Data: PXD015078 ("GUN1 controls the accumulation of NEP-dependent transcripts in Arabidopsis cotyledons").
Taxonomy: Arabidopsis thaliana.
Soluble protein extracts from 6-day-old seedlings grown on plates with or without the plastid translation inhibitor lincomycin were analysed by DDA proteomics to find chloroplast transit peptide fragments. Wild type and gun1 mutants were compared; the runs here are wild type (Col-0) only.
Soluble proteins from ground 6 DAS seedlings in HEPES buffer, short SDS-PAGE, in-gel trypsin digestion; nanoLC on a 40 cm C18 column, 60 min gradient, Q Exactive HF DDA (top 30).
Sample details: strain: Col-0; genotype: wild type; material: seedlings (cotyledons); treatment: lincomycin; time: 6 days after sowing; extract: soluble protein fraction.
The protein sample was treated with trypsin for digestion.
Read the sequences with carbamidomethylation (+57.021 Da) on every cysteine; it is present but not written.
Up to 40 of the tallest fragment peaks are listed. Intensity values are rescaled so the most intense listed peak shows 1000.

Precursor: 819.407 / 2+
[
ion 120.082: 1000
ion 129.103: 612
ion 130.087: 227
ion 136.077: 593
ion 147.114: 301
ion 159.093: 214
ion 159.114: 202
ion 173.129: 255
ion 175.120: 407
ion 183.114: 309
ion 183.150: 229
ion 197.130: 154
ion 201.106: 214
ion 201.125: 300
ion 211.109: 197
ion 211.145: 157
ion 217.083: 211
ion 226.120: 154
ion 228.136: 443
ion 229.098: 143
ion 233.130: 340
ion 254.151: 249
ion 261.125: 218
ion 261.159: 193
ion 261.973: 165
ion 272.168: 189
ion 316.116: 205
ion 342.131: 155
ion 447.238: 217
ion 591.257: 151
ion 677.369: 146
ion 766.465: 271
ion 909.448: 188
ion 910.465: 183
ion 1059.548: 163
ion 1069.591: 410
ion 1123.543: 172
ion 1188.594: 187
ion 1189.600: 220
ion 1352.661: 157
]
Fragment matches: 175.12 is y1, 677.37 is y5, 211.11 is b2-H2O, 201.13 is a2, 136.08 is Y immonium, 159.09 is W immonium
Putative peptide: DLLM[+15.9949]GQWTPYLER (60%); KQEPQATTSTSGTSSK (10%)
Observed mass: 1636.799 Da